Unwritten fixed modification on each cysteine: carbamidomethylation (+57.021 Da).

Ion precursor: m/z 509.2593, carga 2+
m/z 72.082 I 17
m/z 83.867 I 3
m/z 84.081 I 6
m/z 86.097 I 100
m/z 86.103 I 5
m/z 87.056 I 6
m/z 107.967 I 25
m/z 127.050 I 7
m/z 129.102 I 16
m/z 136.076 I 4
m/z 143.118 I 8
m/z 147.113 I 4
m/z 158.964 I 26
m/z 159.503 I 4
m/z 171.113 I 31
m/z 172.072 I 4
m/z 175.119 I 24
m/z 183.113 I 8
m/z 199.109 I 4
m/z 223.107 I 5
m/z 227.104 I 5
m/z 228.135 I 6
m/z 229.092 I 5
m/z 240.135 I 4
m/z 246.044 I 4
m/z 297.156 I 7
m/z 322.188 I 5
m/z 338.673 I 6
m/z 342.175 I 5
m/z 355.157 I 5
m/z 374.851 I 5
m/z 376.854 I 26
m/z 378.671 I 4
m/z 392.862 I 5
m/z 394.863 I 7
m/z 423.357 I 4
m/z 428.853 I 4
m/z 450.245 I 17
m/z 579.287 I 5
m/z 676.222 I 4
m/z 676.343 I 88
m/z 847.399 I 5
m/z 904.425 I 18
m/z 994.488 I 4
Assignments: 175.119 -> y1 +R; 322.188 -> y2 +F; 450.245 -> y3 +Q; 579.287 -> y4 +E; 676.343 -> y5 +P; 338.673 -> y5^2+; 847.399 -> y7 +GN; 904.425 -> y8 +G; 171.113 -> b2 +LG; 228.135 -> b3 +G; 342.175 -> b4 +N; 143.118 -> a2; 172.072 -> internal-GN; 199.109 -> internal-PE-CO; 227.104 -> internal-PE; 229.092 -> internal-GGN; 86.097 -> immonium L/I; 87.056 -> immonium N
Best candidate: LGGNPEQFR (confident, 99%)
Molecular formula: C44H68N14O14 | Mass error: +0.1 ppm | Explained intensity: 62% | Bonds covered: 8 of 8 | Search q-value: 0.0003 | Protein: NADH-ubiquinone oxidoreductase 29.9 kDa subunit (BJF96_g116, A0A2J8DSF0) | Organism: Verticillium dahliae | Precursor neutral mass: 1016.504 Da

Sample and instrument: In terms of species, the sample is from Verticillium dahliae JR2. Conditions of this sample: strain: JR2; material: mycelium; medium: potato dextrose medium; time: 5 days growth; extract: GFP-Trap pull-down eluate. Protein cleavage by trypsin. The data come from Q Exactive HF. Fragment peaks have been charge-reduced to 1+ wherever their charge could be determined.